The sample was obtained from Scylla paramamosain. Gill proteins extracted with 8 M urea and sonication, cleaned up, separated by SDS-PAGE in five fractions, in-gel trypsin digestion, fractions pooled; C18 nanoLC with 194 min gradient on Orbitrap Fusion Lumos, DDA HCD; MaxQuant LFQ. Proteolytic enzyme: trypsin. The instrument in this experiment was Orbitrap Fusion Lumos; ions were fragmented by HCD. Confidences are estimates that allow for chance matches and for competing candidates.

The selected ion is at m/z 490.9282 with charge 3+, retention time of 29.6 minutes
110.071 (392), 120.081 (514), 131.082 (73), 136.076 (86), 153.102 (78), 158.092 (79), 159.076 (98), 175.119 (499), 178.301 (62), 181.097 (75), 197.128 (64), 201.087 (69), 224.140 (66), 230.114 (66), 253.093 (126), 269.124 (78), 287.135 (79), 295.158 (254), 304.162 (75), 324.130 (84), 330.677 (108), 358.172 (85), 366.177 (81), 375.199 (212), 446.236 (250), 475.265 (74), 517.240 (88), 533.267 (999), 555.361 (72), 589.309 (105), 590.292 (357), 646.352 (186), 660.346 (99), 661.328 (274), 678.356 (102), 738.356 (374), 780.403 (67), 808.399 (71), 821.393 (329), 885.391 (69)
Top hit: QLIHDAFISAAER
Conf.: 0.99
Other contenders: none
Mods: none; Calculated mass: 1469.7627 Da; Precursor mass error: +0.1 ppm; Intensity explained: 79%; Backbone bonds with an ion: 7 of 12; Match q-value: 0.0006; Protein match: Proteasome subunit beta (O3P69_014914, A0AAW0TZX2); Protein's organism: Scylla paramamosain; Order taken from the database: Q1-A6
Explained peaks: 175.119 [y1] | 304.162 [y2] | 375.199 [y3] | 446.236 [y4] | 533.267 [y5] | 646.352 [y6] | 678.356 [b6] | 158.092 [y1-NH3] | 287.135 [y2-NH3] | 358.172 [y3-NH3] | 224.140 [b2-H2O] | 475.265 [b4-NH3] | 589.309 [b5-H2O] | 590.292 [b5-NH3] | 295.158 [b5-H2O²⁺] | 660.346 [b6-H2O] | 661.328 [b6-NH3] | 330.677 [b6-H2O²⁺] | 808.399 [b7-NH3] | 131.082 [internal SA-CO] | 159.076 [internal SA] | 201.087 [internal AE] | 230.114 [internal SAA] | 253.093 [internal HD] | 324.130 [internal HDA] | 366.177 [internal IHD] | 110.071 [imm(H)] | 120.081 [imm(F)]